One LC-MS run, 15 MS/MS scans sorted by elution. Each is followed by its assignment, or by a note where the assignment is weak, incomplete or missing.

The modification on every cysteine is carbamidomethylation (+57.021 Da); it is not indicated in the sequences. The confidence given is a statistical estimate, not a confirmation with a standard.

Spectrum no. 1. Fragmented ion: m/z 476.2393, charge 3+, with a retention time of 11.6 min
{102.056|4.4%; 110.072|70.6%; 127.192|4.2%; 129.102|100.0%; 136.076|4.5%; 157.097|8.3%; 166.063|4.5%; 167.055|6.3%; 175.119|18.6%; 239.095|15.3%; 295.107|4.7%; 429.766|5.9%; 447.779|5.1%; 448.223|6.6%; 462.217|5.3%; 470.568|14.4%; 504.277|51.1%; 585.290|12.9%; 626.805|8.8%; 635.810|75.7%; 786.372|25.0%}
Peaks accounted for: 175.119 = y1 +R, 504.277 = y4 +SLE, 585.290 = y10(2+), 635.810 = y11(2+) +T, 157.097 = b2 +GV, 786.372 = b8, 462.217 = b9(2+) +H, 626.805 = b12(2+) +SLE, 129.102 = a2, 470.568 = precursor-NH3(3+), 102.056 = Imm-E, 110.072 = Imm-H
Top hit: GVTGRDAEHSLER
Assignment confidence: 90%
Backbone bonds with an ion: 5 of 12

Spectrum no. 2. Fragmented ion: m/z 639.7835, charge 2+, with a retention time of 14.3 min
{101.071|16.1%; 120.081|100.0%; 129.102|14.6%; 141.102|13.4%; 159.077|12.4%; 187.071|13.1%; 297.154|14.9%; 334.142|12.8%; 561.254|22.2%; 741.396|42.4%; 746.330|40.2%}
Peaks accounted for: 561.254 = y5, 746.330 = y8 +GGA, 187.071 = b2 +AD, 334.142 = b3 +F, 129.102 = y1-H2O, 159.077 = a2, 101.071 = Imm-Q, 120.081 = Imm-F
Top hit: ADFAQGGAPDDSK
Assignment confidence: 90%
Backbone bonds with an ion: 4 of 12

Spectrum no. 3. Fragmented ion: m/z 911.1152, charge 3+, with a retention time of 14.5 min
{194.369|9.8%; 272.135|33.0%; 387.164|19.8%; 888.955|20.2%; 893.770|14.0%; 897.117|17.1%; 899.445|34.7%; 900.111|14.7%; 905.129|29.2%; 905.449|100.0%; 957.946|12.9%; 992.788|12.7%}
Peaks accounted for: 272.135 = b2 +RD, 387.164 = b3 +D, 957.946 = b17(2+), 905.129 = precursor-H2O(3+), 905.449 = precursor-NH3(3+)
Top hit: RDDRPSTTTYRPAPQGDRPFNQR
Assignment confidence: 60%
Next best: other [40%]

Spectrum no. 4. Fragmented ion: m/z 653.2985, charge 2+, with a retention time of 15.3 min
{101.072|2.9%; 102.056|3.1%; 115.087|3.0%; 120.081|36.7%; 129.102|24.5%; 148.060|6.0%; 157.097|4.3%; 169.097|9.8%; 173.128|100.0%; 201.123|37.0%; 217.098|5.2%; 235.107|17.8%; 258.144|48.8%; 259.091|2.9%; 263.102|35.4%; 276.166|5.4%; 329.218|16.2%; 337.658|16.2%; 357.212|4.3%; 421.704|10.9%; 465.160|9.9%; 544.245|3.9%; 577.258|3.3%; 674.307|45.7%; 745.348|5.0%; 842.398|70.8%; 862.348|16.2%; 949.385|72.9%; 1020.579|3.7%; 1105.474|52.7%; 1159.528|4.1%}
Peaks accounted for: 148.060 = y1 +E, 862.348 = y8, 949.385 = y9 +S, 1105.474 = y11 +GV, 201.123 = b2 +SL, 258.144 = b3 +G, 357.212 = b4 +V, 259.091 = y2-H2O, 173.128 = a2, 329.218 = a4, 129.102 = internal-GV-CO, 157.097 = internal-GV, 102.056 = Imm-E
Top hit: SLGVSGARGDEEE
Assignment confidence: 90%
Backbone bonds with an ion: 5 of 12
Further peaks fit a co-eluting peptide: FDSDPAPGDETR, 2+, precursor 653.78. Ions: 263.102 = b2, 276.166 = y2, 465.160 = b4, 577.258 = y5, 674.307 = y6, 745.348 = y7, 842.398 = y8

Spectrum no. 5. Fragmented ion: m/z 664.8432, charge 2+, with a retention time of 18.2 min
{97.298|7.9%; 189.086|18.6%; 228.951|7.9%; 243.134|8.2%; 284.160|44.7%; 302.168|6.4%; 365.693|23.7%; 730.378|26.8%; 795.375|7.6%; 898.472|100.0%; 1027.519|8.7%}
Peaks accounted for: 730.378 = y7, 365.693 = y7(2+), 898.472 = y9 +PA, 1027.519 = y10 +E, 189.086 = b2 +ST, 302.168 = b3 +I, 284.160 = b3-H2O, 243.134 = internal-IE
Top hit: STIEPAPSSVGQR
Assignment confidence: 90%
Backbone bonds with an ion: 4 of 12

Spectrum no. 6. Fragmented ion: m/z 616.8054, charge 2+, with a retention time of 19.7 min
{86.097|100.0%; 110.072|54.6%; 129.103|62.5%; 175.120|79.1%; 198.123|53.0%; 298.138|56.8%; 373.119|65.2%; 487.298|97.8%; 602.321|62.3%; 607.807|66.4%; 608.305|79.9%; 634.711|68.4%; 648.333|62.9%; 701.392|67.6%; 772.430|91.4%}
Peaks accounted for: 175.120 = y1 +R, 487.298 = y5, 602.321 = y6 +D, 701.392 = y7 +V, 772.430 = y8 +A, 373.119 = b3-NH3, 86.097 = Imm-L/I
Top hit: QM[Oxidation]NAAVDAGLAR
Assignment confidence: 90%
Backbone bonds with an ion: 5 of 11

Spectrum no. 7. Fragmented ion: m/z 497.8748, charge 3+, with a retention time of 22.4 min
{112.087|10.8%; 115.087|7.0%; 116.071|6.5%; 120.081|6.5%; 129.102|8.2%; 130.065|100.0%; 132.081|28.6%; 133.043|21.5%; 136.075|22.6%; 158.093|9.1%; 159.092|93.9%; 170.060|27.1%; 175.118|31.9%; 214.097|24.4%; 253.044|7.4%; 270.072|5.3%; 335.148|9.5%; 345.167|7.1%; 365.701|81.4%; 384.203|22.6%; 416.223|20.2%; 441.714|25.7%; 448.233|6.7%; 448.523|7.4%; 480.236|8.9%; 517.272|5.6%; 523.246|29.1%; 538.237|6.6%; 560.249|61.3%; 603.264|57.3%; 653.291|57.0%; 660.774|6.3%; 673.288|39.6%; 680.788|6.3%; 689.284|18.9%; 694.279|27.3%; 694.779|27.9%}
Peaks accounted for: 175.118 = y1 +R, 335.148 = y2 +C, 448.233 = y3 +L, 384.203 = y5(2+) +RY, 441.714 = y6(2+) +D, 523.246 = y7(2+) +Y, 603.264 = y8(2+) +C, 660.774 = y9(2+) +D, 689.284 = y10(2+) +G, 158.093 = y1-NH3, 270.072 = b3-NH3, 112.087 = Imm-R-NH3, 133.043 = Imm-C(cam), 136.075 = Imm-Y
Top hit: NGDCYDRYLCR
Assignment confidence: 99%
Backbone bonds with an ion: 9 of 10

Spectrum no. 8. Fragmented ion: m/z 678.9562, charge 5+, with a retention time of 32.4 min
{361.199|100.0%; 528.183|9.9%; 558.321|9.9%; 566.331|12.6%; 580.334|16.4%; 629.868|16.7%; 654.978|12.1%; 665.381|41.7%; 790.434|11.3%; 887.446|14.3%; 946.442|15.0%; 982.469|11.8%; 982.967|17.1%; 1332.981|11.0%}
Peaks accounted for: 361.199 = y2 +WR, 946.442 = y16(2+), 654.978 = y17(3+) +A, 580.334 = b11(2+), 629.868 = b12(2+) +V, 665.381 = b13(2+) +A
Top hit: KVGVKHPDQAVVAVAGPIDHGQVHM[Oxidation]TNLDWR
Assignment confidence: 60%
Next best: other [40%]

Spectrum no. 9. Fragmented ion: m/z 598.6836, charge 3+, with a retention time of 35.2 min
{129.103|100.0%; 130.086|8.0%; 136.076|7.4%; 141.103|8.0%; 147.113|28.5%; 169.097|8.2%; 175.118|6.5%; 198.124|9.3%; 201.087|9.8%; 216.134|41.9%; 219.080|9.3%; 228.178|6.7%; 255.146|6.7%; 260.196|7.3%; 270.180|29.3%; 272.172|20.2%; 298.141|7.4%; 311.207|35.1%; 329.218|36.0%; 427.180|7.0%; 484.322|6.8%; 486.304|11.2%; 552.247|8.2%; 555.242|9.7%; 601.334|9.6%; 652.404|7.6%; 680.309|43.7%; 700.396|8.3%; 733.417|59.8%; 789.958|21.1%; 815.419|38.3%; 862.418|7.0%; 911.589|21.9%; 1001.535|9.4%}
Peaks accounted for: 147.113 = y1 +K, 260.196 = y2 +I, 911.589 = y8, 733.417 = y13(2+), 789.958 = y14(2+) +L, 216.134 = b2 +SK, 329.218 = b3 +L, 129.103 = y1-H2O, 130.086 = y1-NH3, 198.124 = b2-H2O, 311.207 = b3-H2O, 141.103 = internal-PA-CO, 169.097 = internal-PA, 201.087 = internal-AE, 298.141 = internal-PAE, 427.180 = internal-PAEE, 555.242 = internal-PAEEQ, 652.404 = internal-PKIAEL
Top hit: SKLPAEEQPKIAELIK
Assignment confidence: 90%
Backbone bonds with an ion: 5 of 15

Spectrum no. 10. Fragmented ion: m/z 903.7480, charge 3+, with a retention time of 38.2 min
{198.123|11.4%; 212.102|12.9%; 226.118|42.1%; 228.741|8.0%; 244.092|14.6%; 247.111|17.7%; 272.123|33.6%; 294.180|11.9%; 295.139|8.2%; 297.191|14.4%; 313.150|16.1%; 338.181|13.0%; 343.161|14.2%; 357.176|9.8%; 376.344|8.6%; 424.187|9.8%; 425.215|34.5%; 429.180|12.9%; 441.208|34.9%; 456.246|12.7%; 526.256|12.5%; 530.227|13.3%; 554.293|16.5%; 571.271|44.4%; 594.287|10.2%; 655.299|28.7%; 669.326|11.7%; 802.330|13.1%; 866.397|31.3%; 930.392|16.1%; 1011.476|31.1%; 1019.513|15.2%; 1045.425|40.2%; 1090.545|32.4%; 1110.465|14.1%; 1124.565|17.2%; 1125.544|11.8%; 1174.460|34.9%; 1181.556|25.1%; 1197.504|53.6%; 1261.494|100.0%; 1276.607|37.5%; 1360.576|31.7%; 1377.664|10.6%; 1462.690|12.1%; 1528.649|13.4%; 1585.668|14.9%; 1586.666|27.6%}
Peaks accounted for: 338.181 = y2 +YR, 425.215 = y3 +S, 526.256 = y4 +T, 655.299 = y5 +E, 802.330 = y6 +M[Oxidation], 930.392 = y7 +Q, 1045.425 = y8 +D, 1174.460 = y9 +E, 1261.494 = y10 +S, 1360.576 = y11 +V, 1528.649 = y13 +PA, 1585.668 = y14 +G, 272.123 = b3 +VGD, 343.161 = b4 +A, 456.246 = b5 +L, 571.271 = b6 +D, 1011.476 = b10, 1124.565 = b11 +I, 1110.465 = y9-CH4SO, 1197.504 = y10-CH4SO, 866.397 = b9-NH3, 212.102 = internal-PN, 226.118 = internal-GPA, 244.092 = internal-DQ, 295.139 = internal-PNT-H2O, 313.150 = internal-PNT, 357.176 = internal-GDAL, 441.208 = internal-PNTQ, 554.293 = internal-PNTQI, 1586.666 = y14 M+1
Top hit: VGDALDPNTQIGPAVSEDQM[Oxidation]ETSYR
Assignment confidence: 99%
Backbone bonds with an ion: 17 of 24

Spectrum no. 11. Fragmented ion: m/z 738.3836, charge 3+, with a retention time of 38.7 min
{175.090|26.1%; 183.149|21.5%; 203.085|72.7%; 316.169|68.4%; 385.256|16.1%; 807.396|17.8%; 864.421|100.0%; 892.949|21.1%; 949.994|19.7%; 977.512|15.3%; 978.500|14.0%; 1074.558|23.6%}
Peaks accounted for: 385.256 = y3 +IPR, 807.396 = y7, 864.421 = y8 +G, 977.512 = y9 +I, 1074.558 = y10 +P, 892.949 = y17(2+), 203.085 = b2 +MA, 316.169 = b3 +L, 175.090 = a2
Top hit: MALLGTHAKDTPIGGYSDIPR
Assignment confidence: 90%
Backbone bonds with an ion: 8 of 20

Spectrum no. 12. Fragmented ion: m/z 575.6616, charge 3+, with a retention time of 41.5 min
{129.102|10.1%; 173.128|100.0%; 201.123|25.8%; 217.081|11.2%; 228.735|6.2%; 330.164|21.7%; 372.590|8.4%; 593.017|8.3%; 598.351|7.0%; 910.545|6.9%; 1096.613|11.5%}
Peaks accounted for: 910.545 = y8, 1096.613 = y9 +W, 598.351 = y10(2+) +V, 201.123 = b2 +TV, 129.102 = y1-H2O, 173.128 = a2, 217.081 = internal-TD, 330.164 = internal-TDI
Top hit: TVTDIVWTVHLANKK
Assignment confidence: 90%
Backbone bonds with an ion: 4 of 14

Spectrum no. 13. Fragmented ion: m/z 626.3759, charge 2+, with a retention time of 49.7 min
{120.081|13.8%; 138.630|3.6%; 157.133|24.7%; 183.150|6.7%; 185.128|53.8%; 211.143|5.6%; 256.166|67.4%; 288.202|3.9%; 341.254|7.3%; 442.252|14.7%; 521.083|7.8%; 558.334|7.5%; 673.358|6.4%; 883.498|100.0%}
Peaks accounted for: 558.334 = y5, 673.358 = y6 +D, 883.498 = y8 +PI, 442.252 = y8(2+), 185.128 = b2 +LA, 256.166 = b3 +A, 157.133 = a2, 183.150 = internal-IP-CO, 211.143 = internal-IP
Top hit: LAAIPIDLQAAR
Assignment confidence: 90%
Backbone bonds with an ion: 5 of 11

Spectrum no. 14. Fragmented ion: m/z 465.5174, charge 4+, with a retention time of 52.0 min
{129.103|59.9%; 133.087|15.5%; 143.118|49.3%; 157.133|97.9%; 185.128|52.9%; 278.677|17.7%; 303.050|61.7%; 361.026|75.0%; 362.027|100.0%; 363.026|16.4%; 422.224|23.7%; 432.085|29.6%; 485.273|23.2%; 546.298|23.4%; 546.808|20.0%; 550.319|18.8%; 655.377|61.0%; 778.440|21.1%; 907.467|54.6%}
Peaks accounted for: 422.224 = y4, 550.319 = y5 +K, 778.440 = y7 +DI, 907.467 = y8 +E, 546.298 = y10(2+) +AI, 485.273 = b5, 655.377 = b7 +VA, 129.103 = y1-H2O, 143.118 = a2
Top hit: GIDKAVAIAIEDIKTSSK
Assignment confidence: 90%
Backbone bonds with an ion: 7 of 17

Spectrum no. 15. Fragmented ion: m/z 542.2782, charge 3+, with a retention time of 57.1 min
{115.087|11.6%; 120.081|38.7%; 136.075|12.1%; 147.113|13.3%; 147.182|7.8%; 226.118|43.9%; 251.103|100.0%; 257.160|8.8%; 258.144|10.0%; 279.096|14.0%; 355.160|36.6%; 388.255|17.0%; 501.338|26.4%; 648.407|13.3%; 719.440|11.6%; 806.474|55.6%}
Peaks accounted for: 147.113 = y1 +K, 388.255 = y3 +LQ, 501.338 = y4 +I, 648.407 = y5 +F, 719.440 = y6 +A, 806.474 = y7 +S, 279.096 = b2 +DY, 257.160 = y2-H2O, 258.144 = y2-NH3, 251.103 = a2, 226.118 = internal-PQ, 355.160 = internal-PQE, 120.081 = Imm-F, 136.075 = Imm-Y
Top hit: DYSPQEVSAFILQK
Assignment confidence: 99%
Backbone bonds with an ion: 7 of 13

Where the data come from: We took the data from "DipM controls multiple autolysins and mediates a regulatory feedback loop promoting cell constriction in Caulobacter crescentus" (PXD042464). Derived from Caulobacter vibrioides. Sample details: strain: NA1000 derivative; material: cells; extract: anti-FLAG co-immunoprecipitation after formaldehyde crosslinking. Proteins were digested with trypsin. Recorded with HCD fragmentation (instrument: Q Exactive Plus).